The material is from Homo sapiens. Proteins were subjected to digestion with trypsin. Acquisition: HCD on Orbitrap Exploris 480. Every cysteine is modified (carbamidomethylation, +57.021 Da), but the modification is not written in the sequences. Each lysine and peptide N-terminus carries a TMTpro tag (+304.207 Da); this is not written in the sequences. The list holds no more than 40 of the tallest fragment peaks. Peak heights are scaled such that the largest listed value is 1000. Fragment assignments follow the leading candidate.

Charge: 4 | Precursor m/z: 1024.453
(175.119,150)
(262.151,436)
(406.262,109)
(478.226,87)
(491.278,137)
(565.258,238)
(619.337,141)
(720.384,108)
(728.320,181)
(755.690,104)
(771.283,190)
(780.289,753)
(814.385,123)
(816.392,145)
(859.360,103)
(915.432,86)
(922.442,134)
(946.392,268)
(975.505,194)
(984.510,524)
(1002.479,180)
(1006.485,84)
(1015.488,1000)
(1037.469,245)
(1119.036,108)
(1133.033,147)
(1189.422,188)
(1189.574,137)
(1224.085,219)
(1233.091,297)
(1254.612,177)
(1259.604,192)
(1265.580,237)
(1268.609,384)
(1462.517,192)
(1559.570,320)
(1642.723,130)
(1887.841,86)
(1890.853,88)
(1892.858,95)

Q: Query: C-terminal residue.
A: Arginine, R.

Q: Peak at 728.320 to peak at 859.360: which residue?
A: The interval measures 131.040 and matches methionine (M), residue mass 131.040.

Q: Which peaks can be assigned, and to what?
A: 175.119 y_1; 262.151 y_2; 478.226 y_4; 565.258 y_5; 728.320 y_6; 859.360 y_7; 946.392 y_8; 1189.422 y_9; 1462.517 y_12; 1559.570 y_13; 780.289 y_13^2; 491.278 b_2; 619.337 b_4; 720.384 b_5; 922.442 b_7; 1037.469 b_8; 1265.580 b_10; 1133.033 b_18^2; 755.690 b_18^3; 1189.574 b_19^2; 1233.091 b_20^2; 1268.609 b_21^2; 771.283 y_13-H2O^2; 1224.085 b_20-H2O^2; 1259.604 b_21-H2O^2

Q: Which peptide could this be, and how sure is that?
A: ADGATSDDLDLHDDRLSYLSAPGSEY[Phospho]SMYSTDSR
ID confidence: 0.99

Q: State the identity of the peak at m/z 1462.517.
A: The ion y_12 gives the peak at m/z 1462.517; it corresponds to the last 12 residues (GSEYSMYSTDSR), charge 1+.

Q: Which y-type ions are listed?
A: y1, y2, y4, y5, y6, y7, y8, y9, y12 and y13.